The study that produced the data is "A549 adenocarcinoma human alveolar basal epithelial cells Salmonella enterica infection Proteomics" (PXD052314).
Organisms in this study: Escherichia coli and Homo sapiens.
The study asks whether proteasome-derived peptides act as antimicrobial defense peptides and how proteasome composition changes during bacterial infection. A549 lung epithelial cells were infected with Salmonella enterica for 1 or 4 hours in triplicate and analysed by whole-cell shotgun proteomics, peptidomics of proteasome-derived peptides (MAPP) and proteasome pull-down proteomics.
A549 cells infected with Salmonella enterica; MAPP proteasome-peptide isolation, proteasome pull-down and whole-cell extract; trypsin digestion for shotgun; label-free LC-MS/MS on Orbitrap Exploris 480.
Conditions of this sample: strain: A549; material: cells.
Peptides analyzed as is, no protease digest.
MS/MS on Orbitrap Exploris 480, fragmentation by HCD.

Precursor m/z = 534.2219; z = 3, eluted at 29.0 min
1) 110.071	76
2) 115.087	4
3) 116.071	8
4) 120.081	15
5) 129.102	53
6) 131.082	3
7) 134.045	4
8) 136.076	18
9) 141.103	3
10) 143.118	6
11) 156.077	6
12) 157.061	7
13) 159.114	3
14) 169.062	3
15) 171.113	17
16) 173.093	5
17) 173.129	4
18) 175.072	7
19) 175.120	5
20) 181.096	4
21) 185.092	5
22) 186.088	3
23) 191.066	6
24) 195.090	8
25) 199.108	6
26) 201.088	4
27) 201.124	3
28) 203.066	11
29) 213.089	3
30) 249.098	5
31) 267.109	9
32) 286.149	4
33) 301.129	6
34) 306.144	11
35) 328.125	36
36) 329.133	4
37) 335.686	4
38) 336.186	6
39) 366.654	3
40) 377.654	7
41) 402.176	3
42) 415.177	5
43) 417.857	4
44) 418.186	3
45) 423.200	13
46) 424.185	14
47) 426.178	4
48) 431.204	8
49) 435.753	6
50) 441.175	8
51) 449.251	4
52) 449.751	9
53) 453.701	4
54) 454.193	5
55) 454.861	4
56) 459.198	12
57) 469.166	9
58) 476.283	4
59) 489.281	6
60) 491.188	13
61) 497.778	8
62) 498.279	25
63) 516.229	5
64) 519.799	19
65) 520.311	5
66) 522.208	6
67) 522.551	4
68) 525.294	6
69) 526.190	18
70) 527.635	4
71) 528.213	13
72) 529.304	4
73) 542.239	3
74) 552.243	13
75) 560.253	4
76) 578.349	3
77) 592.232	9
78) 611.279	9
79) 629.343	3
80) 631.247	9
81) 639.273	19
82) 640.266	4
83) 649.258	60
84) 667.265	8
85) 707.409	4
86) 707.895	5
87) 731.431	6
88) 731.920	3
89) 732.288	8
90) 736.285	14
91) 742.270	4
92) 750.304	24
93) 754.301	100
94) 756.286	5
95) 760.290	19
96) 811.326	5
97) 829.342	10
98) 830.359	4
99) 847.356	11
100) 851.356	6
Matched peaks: 134.045 y1, 191.066 y2, 328.125 y3, 491.188 y4, 592.232 y5, 649.258 y6, 750.304 y7, 847.356 y8, 424.185 y8²⁺, 203.066 b2, 469.166 b4, 526.190 b5, 639.273 b6, 754.301 b7, 377.654 b7²⁺, 851.356 b8, 426.178 b8²⁺, 631.247 y6-H2O, 732.288 y7-H2O, 366.654 y7-H2O²⁺, 829.342 y8-H2O, 415.177 y8-H2O²⁺, 736.285 b7-H2O, 175.072 a2, 441.175 a4, 611.279 a6, 528.213 precursor-H2O³⁺, 143.118 int(GI-CO), 171.113 int(GI), 181.096 int(PT-H2O), 185.092 int(DP-CO), 199.108 int(PT), 213.089 int(DP), 249.098 int(EH-H2O), 267.109 int(EH), 301.129 int(YH), 402.176 int(TYH), 423.200 int(HGID), 459.198 int(GTYH), 110.071 imm. H, 136.076 imm. Y
Interpretation: SDEHGIDPTGTYHGD
Est. probability: 0.99
Chemical formula: C66H93N19O28 | Explained intensity: 61% | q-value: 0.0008 | Neutral mass: 1599.644 Da